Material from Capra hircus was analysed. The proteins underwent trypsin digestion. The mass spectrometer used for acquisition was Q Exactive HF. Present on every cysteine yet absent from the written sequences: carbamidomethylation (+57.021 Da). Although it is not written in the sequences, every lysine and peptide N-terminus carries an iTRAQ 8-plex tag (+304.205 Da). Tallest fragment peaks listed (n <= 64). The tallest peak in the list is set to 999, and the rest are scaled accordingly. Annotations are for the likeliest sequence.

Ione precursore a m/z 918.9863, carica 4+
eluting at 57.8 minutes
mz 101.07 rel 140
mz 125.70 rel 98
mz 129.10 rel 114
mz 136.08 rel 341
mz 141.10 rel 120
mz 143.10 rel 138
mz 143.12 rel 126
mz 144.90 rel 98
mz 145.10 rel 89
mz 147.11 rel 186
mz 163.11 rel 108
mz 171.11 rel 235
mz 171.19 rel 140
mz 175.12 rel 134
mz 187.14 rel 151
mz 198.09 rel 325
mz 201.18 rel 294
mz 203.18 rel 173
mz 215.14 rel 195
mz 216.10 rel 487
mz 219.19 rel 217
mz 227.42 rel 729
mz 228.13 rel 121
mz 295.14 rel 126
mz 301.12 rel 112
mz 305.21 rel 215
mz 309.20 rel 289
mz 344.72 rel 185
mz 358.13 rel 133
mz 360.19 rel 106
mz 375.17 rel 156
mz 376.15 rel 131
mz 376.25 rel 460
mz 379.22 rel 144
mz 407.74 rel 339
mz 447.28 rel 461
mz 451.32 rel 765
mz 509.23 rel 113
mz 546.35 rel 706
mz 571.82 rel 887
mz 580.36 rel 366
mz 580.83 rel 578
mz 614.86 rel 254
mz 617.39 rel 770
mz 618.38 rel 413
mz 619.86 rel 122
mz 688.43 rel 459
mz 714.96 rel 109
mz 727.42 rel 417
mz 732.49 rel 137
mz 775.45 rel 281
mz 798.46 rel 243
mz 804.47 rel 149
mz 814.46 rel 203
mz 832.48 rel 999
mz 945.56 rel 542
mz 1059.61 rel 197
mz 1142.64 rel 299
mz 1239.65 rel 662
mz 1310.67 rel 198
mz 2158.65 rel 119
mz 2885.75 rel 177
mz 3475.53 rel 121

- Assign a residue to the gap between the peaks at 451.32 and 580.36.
  The gap comes to 129.04. The residue that fits is glutamate (E), residue mass 129.04.

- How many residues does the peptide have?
  The peptide has 30 residues.

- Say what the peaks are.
  y1 +K = 451.32 | y2 +E = 580.36 | y3 +F = 727.42 | y4 +A = 798.46 | y8 = 1239.65 | y9 +A = 1310.67 | b1 +A = 376.25 | b2 +A = 447.28 | b3 +V = 546.35 | b4 +A = 617.39 | b5 +A = 688.43 | b6 +S = 775.45 | b7 +G = 832.48 | b8 +L = 945.56 | b9 +N = 1059.61 | b7-H2O = 814.46 | b10-H2O = 1142.64 | internal TL-CO = 187.14 | internal NT-H2O = 198.09 | internal TL = 215.14 | internal NT = 216.10 | internal LN = 228.13 | internal GDGQ = 358.13 | imm. Q = 101.07 | imm. Y = 136.08 | whole tag = 305.21

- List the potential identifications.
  {"AAVAASGLNTLLEGDGQYTLLAPTNEAFEK": "99%"}